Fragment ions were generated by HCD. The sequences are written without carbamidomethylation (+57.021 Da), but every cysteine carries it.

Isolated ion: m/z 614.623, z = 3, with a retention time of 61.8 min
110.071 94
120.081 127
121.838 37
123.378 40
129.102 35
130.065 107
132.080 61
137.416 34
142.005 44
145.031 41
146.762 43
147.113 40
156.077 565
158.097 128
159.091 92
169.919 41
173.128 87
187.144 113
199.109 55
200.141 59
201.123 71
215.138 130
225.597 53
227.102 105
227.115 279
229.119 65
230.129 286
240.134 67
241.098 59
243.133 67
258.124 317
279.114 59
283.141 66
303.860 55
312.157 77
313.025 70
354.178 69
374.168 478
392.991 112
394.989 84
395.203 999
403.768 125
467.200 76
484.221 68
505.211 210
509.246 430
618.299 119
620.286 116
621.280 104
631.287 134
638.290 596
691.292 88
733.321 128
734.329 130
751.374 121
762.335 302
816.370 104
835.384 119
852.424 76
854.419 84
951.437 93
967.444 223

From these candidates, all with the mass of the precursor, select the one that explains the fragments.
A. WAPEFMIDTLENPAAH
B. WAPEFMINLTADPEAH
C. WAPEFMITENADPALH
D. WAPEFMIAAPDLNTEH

Option A.

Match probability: 99%
Ion assignments: 110.071 (imm H), 120.081 (imm F), 156.077 (y1), 159.091 (imm W), 187.144 (int. TL-CO), 199.109 (int. PE-CO), 201.123 (int. ID-CO), 215.138 (int. TL), 227.102 (int. PE), 227.115 (y2), 229.119 (int. ID), 230.129 (a2), 240.134 (int. PAA), 243.133 (int. LE), 258.124 (b2), 279.114 (int. FM), 283.141 (int. NPA), 354.178 (int. NPAA), 374.168 (int. PEF), 395.203 (y4), 484.221 (b4), 505.211 (int. PEFM), 509.246 (y5), 618.299 (int. PEFMI), 620.286 (y6-H2O), 631.287 (b5), 638.290 (y6), 733.321 (int. PEFMID), 734.329 (a6), 751.374 (y7), 762.335 (b6), 852.424 (y8), 967.444 (y9)